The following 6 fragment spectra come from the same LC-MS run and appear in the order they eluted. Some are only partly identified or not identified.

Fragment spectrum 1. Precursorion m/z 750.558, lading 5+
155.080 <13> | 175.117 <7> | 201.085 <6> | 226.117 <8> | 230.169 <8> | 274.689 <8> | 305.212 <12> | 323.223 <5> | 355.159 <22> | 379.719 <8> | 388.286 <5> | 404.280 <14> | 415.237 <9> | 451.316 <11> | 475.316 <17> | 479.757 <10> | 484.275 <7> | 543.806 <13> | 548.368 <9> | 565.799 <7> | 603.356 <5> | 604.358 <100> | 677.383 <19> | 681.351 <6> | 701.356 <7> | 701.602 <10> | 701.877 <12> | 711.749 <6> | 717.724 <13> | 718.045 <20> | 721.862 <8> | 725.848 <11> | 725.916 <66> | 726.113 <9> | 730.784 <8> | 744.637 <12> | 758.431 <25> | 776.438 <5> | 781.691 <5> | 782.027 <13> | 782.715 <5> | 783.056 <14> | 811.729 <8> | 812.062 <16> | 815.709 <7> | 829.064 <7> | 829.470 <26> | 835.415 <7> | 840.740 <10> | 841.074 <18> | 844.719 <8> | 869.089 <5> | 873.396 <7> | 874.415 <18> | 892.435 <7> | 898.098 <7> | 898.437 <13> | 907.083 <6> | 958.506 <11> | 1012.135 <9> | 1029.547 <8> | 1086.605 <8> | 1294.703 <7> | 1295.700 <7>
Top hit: [+304.2071]-VAEPGAEATSS[+79.9663]TGEESGSEHPPAVPMHNK[+304.2071]R with an M+1 precursor [very weak, 20%] or [+304.2071]-VAEPGAEATSSTGEESGS[+79.9663]EHPPAVPMHNK[+304.2071]R with an M+1 precursor [very weak, 20%] or [+304.2071]-VAEPGAEATS[+79.9663]STGEESGSEHPPAVPMHNK[+304.2071]R with an M+1 precursor [very weak, 20%] or [+304.2071]-VAEPGAEATSSTGEES[+79.9663]GSEHPPAVPMHNK[+304.2071]R with an M+1 precursor [very weak, 20%]
Peak annotations for the leading candidate:
155.080 <13> (int PG) | 175.117 <7> (y1) | 201.085 <6> (int AE) | 226.117 <8> (int PGA) | 230.169 <8> (unknown) | 274.689 <8> (unknown) | 305.212 <12> (whole tag) | 323.223 <5> (unknown) | 355.159 <22> (int AEPG) | 379.719 <8> (unknown) | 388.286 <5> (unknown) | 404.280 <14> (b1) | 415.237 <9> (unknown) | 451.316 <11> (unknown) | 475.316 <17> (b2) | 479.757 <10> (unknown) | 484.275 <7> (y10(3+)) | 543.806 <13> (y6(2+)) | 548.368 <9> (unknown) | 565.799 <7> (unknown) | 603.356 <5> (unknown) | 604.358 <100> (b3) | 677.383 <19> (y9(2+)) | 681.351 <6> (unknown) | 701.356 <7> (unknown) | 701.602 <10> (unknown) | 701.877 <12> (unknown) | 711.749 <6> (unknown) | 717.724 <13> (unknown) | 718.045 <20> (unknown) | 721.862 <8> (unknown) | 725.848 <11> (unknown) | 725.916 <66> (y10(2+)) | 726.113 <9> (unknown) | 730.784 <8> (unknown) | 744.637 <12> (unknown) | 758.431 <25> (b5) | 776.438 <5> (unknown) | 781.691 <5> (unknown) | 782.027 <13> (unknown) | 782.715 <5> (unknown) | 783.056 <14> (unknown) | 811.729 <8> (unknown) | 812.062 <16> (unknown) | 815.709 <7> (unknown) | 829.064 <7> (unknown) | 829.470 <26> (b6) | 835.415 <7> (unknown) | 840.740 <10> (unknown) | 841.074 <18> (unknown) | 844.719 <8> (unknown) | 869.089 <5> (unknown) | 873.396 <7> (y21(3+)) | 874.415 <18> (unknown) | 892.435 <7> (unknown) | 898.098 <7> (unknown) | 898.437 <13> (unknown) | 907.083 <6> (y22(3+)) | 958.506 <11> (b7) | 1012.135 <9> (unknown) | 1029.547 <8> (b8) | 1086.605 <8> (y6) | 1294.703 <7> (unknown) | 1295.700 <7> (unknown)

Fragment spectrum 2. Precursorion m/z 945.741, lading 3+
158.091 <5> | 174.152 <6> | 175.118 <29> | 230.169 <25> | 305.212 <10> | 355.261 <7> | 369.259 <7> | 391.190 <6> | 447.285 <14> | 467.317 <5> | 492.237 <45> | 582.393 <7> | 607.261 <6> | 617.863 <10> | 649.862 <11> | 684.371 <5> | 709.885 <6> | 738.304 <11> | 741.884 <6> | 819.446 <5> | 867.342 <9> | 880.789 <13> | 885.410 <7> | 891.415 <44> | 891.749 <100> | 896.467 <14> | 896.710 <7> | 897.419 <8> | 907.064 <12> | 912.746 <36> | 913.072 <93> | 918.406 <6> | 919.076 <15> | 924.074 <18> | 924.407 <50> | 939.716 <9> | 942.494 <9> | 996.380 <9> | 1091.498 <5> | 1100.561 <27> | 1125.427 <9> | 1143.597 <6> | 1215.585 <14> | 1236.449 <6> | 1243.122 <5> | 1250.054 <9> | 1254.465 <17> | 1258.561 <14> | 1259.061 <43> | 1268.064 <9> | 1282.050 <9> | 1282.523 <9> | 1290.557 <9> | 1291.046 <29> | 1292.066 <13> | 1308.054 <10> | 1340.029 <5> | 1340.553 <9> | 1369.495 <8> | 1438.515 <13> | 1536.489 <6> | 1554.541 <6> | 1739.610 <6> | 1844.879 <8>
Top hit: [+304.2071]-K[+304.2071]M[+15.9949]LGEDS[+79.9663]DEEEEMDTSER with an M+1 precursor [very strong, 99%]
Calculated mass: 2833.2168 Da
Share of listed intensity explained: 33%
Protein match: Kanadaptin (SLC4A1AP, Q9BWU0)
Peak annotations:
158.091 <5> (y1-NH3) | 174.152 <6> (unknown) | 175.118 <29> (y1) | 230.169 <25> (unknown) | 305.212 <10> (whole tag) | 355.261 <7> (unknown) | 369.259 <7> (b1(2+)) | 391.190 <6> (y3) | 447.285 <14> (unknown) | 467.317 <5> (unknown) | 492.237 <45> (y4) | 582.393 <7> (unknown) | 607.261 <6> (y5) | 617.863 <10> (unknown) | 649.862 <11> (b6(2+)) | 684.371 <5> (b7-H3PO4(2+)) | 709.885 <6> (unknown) | 738.304 <11> (y6) | 741.884 <6> (b8-H3PO4(2+)) | 819.446 <5> (unknown) | 867.342 <9> (y7) | 880.789 <13> (unknown) | 885.410 <7> (unknown) | 891.415 <44> (unknown) | 891.749 <100> (unknown) | 896.467 <14> (unknown) | 896.710 <7> (unknown) | 897.419 <8> (unknown) | 907.064 <12> (unknown) | 912.746 <36> (prec-H3PO4(3+)) | 913.072 <93> (unknown) | 918.406 <6> (unknown) | 919.076 <15> (unknown) | 924.074 <18> (prec-CH4SO(3+)) | 924.407 <50> (prec-CH4SO(3+)+i) | 939.716 <9> (unknown) | 942.494 <9> (unknown) | 996.380 <9> (y8) | 1091.498 <5> (unknown) | 1100.561 <27> (unknown) | 1125.427 <9> (y9) | 1143.597 <6> (unknown) | 1215.585 <14> (unknown) | 1236.449 <6> (y10-H2O) | 1243.122 <5> (unknown) | 1250.054 <9> (unknown) | 1254.465 <17> (y10) | 1258.561 <14> (unknown) | 1259.061 <43> (unknown) | 1268.064 <9> (unknown) | 1282.050 <9> (unknown) | 1282.523 <9> (unknown) | 1290.557 <9> (unknown) | 1291.046 <29> (unknown) | 1292.066 <13> (unknown) | 1308.054 <10> (unknown) | 1340.029 <5> (unknown) | 1340.553 <9> (unknown) | 1369.495 <8> (y11) | 1438.515 <13> (y12-H3PO4) | 1536.489 <6> (y12) | 1554.541 <6> (unknown) | 1739.610 <6> (y15-H3PO4) | 1844.879 <8> (unknown)

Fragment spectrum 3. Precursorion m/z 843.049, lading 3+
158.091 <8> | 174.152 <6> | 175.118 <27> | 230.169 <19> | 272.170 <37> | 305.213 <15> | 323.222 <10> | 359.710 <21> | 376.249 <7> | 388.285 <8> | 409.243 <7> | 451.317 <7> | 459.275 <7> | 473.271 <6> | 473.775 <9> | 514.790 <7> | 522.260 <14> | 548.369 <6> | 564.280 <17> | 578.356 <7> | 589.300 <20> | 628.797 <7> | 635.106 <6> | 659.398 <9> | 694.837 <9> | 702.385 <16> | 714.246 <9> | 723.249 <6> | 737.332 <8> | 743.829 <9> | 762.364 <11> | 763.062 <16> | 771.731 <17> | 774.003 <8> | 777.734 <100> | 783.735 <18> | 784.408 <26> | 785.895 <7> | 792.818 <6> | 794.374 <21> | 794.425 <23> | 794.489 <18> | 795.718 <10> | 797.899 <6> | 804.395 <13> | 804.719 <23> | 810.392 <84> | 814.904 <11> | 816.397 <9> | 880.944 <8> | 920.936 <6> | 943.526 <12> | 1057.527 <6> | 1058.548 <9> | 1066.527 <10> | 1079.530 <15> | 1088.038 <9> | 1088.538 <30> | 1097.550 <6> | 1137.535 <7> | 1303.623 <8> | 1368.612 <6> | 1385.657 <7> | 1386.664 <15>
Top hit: [+304.2071]-SRTS[+79.9663]VQT[+79.9663]EDDQLIAGQSAR with an M+1 precursor [weak, 40%] or [+304.2071]-S[+79.9663]RTSVQT[+79.9663]EDDQLIAGQSAR with an M+1 precursor [very weak, 35%] or [+304.2071]-SRT[+79.9663]SVQT[+79.9663]EDDQLIAGQSAR with an M+1 precursor [very weak, 10%]
Peak annotations for the leading candidate:
158.091 <8> (y1-NH3) | 174.152 <6> (unknown) | 175.118 <27> (y1) | 230.169 <19> (unknown) | 272.170 <37> (unknown) | 305.213 <15> (whole tag) | 323.222 <10> (unknown) | 359.710 <21> (b4-H3PO4(2+)) | 376.249 <7> (unknown) | 388.285 <8> (unknown) | 409.243 <7> (b5-H3PO4(2+)) | 451.317 <7> (unknown) | 459.275 <7> (unknown) | 473.271 <6> (b6-H3PO4(2+)) | 473.775 <9> (b6-H3PO4(2+)+i) | 514.790 <7> (unknown) | 522.260 <14> (b6(2+)) | 548.369 <6> (unknown) | 564.280 <17> (unknown) | 578.356 <7> (unknown) | 589.300 <20> (y6) | 628.797 <7> (unknown) | 635.106 <6> (unknown) | 659.398 <9> (unknown) | 694.837 <9> (unknown) | 702.385 <16> (y7) | 714.246 <9> (unknown) | 723.249 <6> (unknown) | 737.332 <8> (unknown) | 743.829 <9> (unknown) | 762.364 <11> (unknown) | 763.062 <16> (unknown) | 771.731 <17> (unknown) | 774.003 <8> (unknown) | 777.734 <100> (unknown) | 783.735 <18> (unknown) | 784.408 <26> (unknown) | 785.895 <7> (unknown) | 792.818 <6> (unknown) | 794.374 <21> (unknown) | 794.425 <23> (unknown) | 794.489 <18> (unknown) | 795.718 <10> (unknown) | 797.899 <6> (unknown) | 804.395 <13> (unknown) | 804.719 <23> (unknown) | 810.392 <84> (unknown) | 814.904 <11> (unknown) | 816.397 <9> (b4) | 880.944 <8> (unknown) | 920.936 <6> (unknown) | 943.526 <12> (y9) | 1057.527 <6> (unknown) | 1058.548 <9> (y10) | 1066.527 <10> (unknown) | 1079.530 <15> (unknown) | 1088.038 <9> (unknown) | 1088.538 <30> (unknown) | 1097.550 <6> (unknown) | 1137.535 <7> (unknown) | 1303.623 <8> (unknown) | 1368.612 <6> (unknown) | 1385.657 <7> (y13-H3PO4) | 1386.664 <15> (y13-H3PO4+i)

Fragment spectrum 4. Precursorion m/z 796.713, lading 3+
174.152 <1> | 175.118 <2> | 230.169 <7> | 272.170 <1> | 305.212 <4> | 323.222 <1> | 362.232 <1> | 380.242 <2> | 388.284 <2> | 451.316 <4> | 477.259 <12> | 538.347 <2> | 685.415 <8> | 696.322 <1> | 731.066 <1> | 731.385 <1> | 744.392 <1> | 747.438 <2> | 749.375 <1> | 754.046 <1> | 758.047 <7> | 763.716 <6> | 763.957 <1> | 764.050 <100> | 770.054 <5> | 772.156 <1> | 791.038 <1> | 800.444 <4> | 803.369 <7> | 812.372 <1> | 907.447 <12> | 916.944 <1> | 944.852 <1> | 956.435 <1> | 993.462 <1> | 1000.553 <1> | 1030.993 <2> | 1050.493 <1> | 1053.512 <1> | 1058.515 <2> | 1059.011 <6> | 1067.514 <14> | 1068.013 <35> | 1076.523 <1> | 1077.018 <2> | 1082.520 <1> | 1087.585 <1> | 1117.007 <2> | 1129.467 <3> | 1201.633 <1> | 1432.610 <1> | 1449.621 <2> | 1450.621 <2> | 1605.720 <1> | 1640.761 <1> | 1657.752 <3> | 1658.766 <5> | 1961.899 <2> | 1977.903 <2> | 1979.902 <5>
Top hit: [+304.2071]-GN[+0.9840]GS[+79.9663]GGSRENSTVDFSK[+304.2071] [strong, 90%]
Calculated mass: 2387.1251 Da
Share of listed intensity explained: 53%
Peak annotations:
174.152 <1> (unknown) | 175.118 <2> (unknown) | 230.169 <7> (unknown) | 272.170 <1> (unknown) | 305.212 <4> (whole tag) | 323.222 <1> (unknown) | 362.232 <1> (b1) | 380.242 <2> (unknown) | 388.284 <2> (unknown) | 451.316 <4> (y1) | 477.259 <12> (b2) | 538.347 <2> (y2) | 685.415 <8> (y3) | 696.322 <1> (b12-H3PO4(2+)) | 731.066 <1> (unknown) | 731.385 <1> (unknown) | 744.392 <1> (unknown) | 747.438 <2> (unknown) | 749.375 <1> (unknown) | 754.046 <1> (unknown) | 758.047 <7> (unknown) | 763.716 <6> (unknown) | 763.957 <1> (unknown) | 764.050 <100> (prec-H3PO4(3+)) | 770.054 <5> (unknown) | 772.156 <1> (unknown) | 791.038 <1> (prec-NH3(3+)) | 800.444 <4> (y4) | 803.369 <7> (b14-H3PO4(2+)) | 812.372 <1> (unknown) | 907.447 <12> (y15-H3PO4(2+)) | 916.944 <1> (unknown) | 944.852 <1> (unknown) | 956.435 <1> (y15(2+)) | 993.462 <1> (unknown) | 1000.553 <1> (y6) | 1030.993 <2> (unknown) | 1050.493 <1> (unknown) | 1053.512 <1> (unknown) | 1058.515 <2> (unknown) | 1059.011 <6> (unknown) | 1067.514 <14> (unknown) | 1068.013 <35> (unknown) | 1076.523 <1> (unknown) | 1077.018 <2> (unknown) | 1082.520 <1> (unknown) | 1087.585 <1> (y7) | 1117.007 <2> (unknown) | 1129.467 <3> (unknown) | 1201.633 <1> (y8) | 1432.610 <1> (unknown) | 1449.621 <2> (unknown) | 1450.621 <2> (unknown) | 1605.720 <1> (b14-H3PO4) | 1640.761 <1> (unknown) | 1657.752 <3> (unknown) | 1658.766 <5> (unknown) | 1961.899 <2> (unknown) | 1977.903 <2> (unknown) | 1979.902 <5> (unknown)

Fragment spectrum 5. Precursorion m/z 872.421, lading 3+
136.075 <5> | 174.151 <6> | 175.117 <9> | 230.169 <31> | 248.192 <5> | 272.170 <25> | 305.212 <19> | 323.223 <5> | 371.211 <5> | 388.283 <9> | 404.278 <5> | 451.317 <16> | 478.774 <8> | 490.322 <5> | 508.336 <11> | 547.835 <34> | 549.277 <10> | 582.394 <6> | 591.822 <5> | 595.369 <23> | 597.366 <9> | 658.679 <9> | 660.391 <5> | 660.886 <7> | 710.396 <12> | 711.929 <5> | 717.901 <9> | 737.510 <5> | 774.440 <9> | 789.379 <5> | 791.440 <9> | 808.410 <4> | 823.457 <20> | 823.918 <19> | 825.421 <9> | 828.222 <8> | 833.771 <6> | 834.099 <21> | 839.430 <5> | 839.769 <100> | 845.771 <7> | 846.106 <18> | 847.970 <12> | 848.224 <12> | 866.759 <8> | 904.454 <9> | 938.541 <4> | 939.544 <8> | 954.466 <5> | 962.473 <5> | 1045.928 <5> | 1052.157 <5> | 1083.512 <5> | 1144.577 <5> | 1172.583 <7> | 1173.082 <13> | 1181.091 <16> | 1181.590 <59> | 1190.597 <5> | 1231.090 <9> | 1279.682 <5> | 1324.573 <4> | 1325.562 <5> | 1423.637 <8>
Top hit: [+304.2071]-K[+304.2071]IEDVGS[+79.9663]DEEDDSGK[+304.2071] [very strong, 99%]
Calculated mass: 2614.2833 Da
Share of listed intensity explained: 39%
Peak annotations:
136.075 <5> (unknown) | 174.151 <6> (unknown) | 175.117 <9> (unknown) | 230.169 <31> (unknown) | 248.192 <5> (unknown) | 272.170 <25> (unknown) | 305.212 <19> (whole tag) | 323.223 <5> (unknown) | 371.211 <5> (unknown) | 388.283 <9> (unknown) | 404.278 <5> (unknown) | 451.317 <16> (y1) | 478.774 <8> (unknown) | 490.322 <5> (b3(2+)) | 508.336 <11> (y2) | 547.835 <34> (b4(2+)) | 549.277 <10> (unknown) | 582.394 <6> (unknown) | 591.822 <5> (unknown) | 595.369 <23> (y3) | 597.366 <9> (b5(2+)) | 658.679 <9> (unknown) | 660.391 <5> (b7-H3PO4(2+)) | 660.886 <7> (unknown) | 710.396 <12> (y4) | 711.929 <5> (unknown) | 717.901 <9> (b8-H3PO4(2+)) | 737.510 <5> (b1) | 774.440 <9> (unknown) | 789.379 <5> (unknown) | 791.440 <9> (unknown) | 808.410 <4> (unknown) | 823.457 <20> (unknown) | 823.918 <19> (unknown) | 825.421 <9> (y5) | 828.222 <8> (unknown) | 833.771 <6> (unknown) | 834.099 <21> (unknown) | 839.430 <5> (unknown) | 839.769 <100> (prec-H3PO4(3+)) | 845.771 <7> (unknown) | 846.106 <18> (unknown) | 847.970 <12> (unknown) | 848.224 <12> (unknown) | 866.759 <8> (prec-NH3(3+)) | 904.454 <9> (b11-H3PO4(2+)) | 938.541 <4> (unknown) | 939.544 <8> (unknown) | 954.466 <5> (y6) | 962.473 <5> (unknown) | 1045.928 <5> (unknown) | 1052.157 <5> (unknown) | 1083.512 <5> (y7) | 1144.577 <5> (unknown) | 1172.583 <7> (unknown) | 1173.082 <13> (unknown) | 1181.091 <16> (unknown) | 1181.590 <59> (unknown) | 1190.597 <5> (unknown) | 1231.090 <9> (unknown) | 1279.682 <5> (unknown) | 1324.573 <4> (y10-H3PO4) | 1325.562 <5> (unknown) | 1423.637 <8> (y11-H3PO4)

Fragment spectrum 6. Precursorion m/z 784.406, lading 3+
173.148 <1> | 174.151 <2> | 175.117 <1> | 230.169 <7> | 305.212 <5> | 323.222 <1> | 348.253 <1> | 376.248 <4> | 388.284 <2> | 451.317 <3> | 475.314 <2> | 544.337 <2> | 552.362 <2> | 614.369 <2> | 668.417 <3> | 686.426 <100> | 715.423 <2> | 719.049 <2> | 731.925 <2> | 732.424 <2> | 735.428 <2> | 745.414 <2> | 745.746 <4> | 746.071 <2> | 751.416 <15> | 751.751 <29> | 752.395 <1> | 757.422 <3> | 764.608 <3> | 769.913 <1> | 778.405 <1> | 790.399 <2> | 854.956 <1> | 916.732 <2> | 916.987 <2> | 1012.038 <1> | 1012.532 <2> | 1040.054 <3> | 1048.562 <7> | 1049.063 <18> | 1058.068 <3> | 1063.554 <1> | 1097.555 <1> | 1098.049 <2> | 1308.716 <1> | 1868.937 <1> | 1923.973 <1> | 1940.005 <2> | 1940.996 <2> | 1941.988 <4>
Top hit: [+304.2071]-AVS[+79.9663]MDNSNK[+304.2071]YTK[+304.2071] with an M+1 precursor [strong, 85%]
Calculated mass: 2349.2221 Da
Share of listed intensity explained: 28%
Peak annotations:
173.148 <1> (unknown) | 174.151 <2> (unknown) | 175.117 <1> (unknown) | 230.169 <7> (unknown) | 305.212 <5> (whole tag) | 323.222 <1> (unknown) | 348.253 <1> (a1) | 376.248 <4> (b1) | 388.284 <2> (unknown) | 451.317 <3> (y1) | 475.314 <2> (b2) | 544.337 <2> (b3-H3PO4) | 552.362 <2> (y2) | 614.369 <2> (unknown) | 668.417 <3> (unknown) | 686.426 <100> (unknown) | 715.423 <2> (y3) | 719.049 <2> (unknown) | 731.925 <2> (y7(2+)) | 732.424 <2> (y7(2+)+i) | 735.428 <2> (unknown) | 745.414 <2> (unknown) | 745.746 <4> (unknown) | 746.071 <2> (unknown) | 751.416 <15> (prec-H3PO4(3+)) | 751.751 <29> (prec-H3PO4(3+)+i) | 752.395 <1> (unknown) | 757.422 <3> (unknown) | 764.608 <3> (unknown) | 769.913 <1> (unknown) | 778.405 <1> (prec-NH3(3+)) | 790.399 <2> (b5-H3PO4) | 854.956 <1> (y9(2+)) | 916.732 <2> (unknown) | 916.987 <2> (unknown) | 1012.038 <1> (unknown) | 1012.532 <2> (unknown) | 1040.054 <3> (unknown) | 1048.562 <7> (unknown) | 1049.063 <18> (unknown) | 1058.068 <3> (unknown) | 1063.554 <1> (unknown) | 1097.555 <1> (unknown) | 1098.049 <2> (unknown) | 1308.716 <1> (unknown) | 1868.937 <1> (unknown) | 1923.973 <1> (unknown) | 1940.005 <2> (unknown) | 1940.996 <2> (unknown) | 1941.988 <4> (unknown)

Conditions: Species in the dataset: Homo sapiens and Bos taurus. The study develops a post-labelling treatment to reverse over-labelling of serine, threonine and tyrosine residues by NHS-ester isobaric (TMT) reagents, aiming to improve identification and quantitation. A BSA/casein digest was treated with methanol, ammonium hydroxide, hydroxylamine or methylamine, and TMTpro-labelled Expi293 human cell peptides were quenched with Tris, hydroxylamine or methylamine, then pooled and phospho-enriched to test compatibility with phosphopeptides. Conditions of this sample: strain: Expi293; material: cell line tryptic peptides; treatment: pooled quench conditions; extract: phosphopeptide enriched (Zr IMAC); pooled channels: Tris, hydroxylamine, methylamine quench. Protein digestion was performed with trypsin. Fragmentation by HCD; spectra measured on Orbitrap Ascend.